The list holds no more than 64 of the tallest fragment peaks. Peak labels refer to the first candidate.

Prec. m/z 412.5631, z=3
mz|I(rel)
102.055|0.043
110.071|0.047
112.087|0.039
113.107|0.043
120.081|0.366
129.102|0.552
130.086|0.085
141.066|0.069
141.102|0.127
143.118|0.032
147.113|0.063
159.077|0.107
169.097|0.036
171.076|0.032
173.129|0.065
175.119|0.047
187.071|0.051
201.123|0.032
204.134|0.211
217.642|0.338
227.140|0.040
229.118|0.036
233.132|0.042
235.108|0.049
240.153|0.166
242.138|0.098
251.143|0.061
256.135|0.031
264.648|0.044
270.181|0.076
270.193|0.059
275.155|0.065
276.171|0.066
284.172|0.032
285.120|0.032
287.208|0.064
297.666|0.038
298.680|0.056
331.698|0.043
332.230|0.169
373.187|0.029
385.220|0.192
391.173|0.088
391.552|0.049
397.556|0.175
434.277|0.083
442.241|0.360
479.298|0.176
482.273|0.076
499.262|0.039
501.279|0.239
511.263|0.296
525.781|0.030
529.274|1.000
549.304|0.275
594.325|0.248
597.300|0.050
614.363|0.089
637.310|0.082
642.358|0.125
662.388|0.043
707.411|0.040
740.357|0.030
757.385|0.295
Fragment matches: 529.274 b5, 129.102 y1-H2O, 120.081 immonium F, 442.241 b4, 511.263 b5-H2O, 757.385 b7, 594.325 y4, 501.279 a5, 385.220 b3, 479.298 y3, 332.230 y2, 240.153 y3^2, 642.358 b6, 614.363 a6, 130.086 y1-NH3, 173.129 int(SL-CO), 147.113 y1, 270.193 b2, 707.411 y5, 112.087 immonium R-NH3, 297.666 y4^2, 229.118 int(ID), 201.123 int(SL), 256.135 b5-H2O^2, 740.357 b7-NH3
Likeliest peptide: RIDGSLDFK[Carbamidomethyl]K [favoured, 75%]
Precursor neutral mass: 1234.667 Da

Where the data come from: The origin of the sample is Mus musculus. The sample: material: blood plasma. Digestion protease: trypsin. Fragmented by HCD.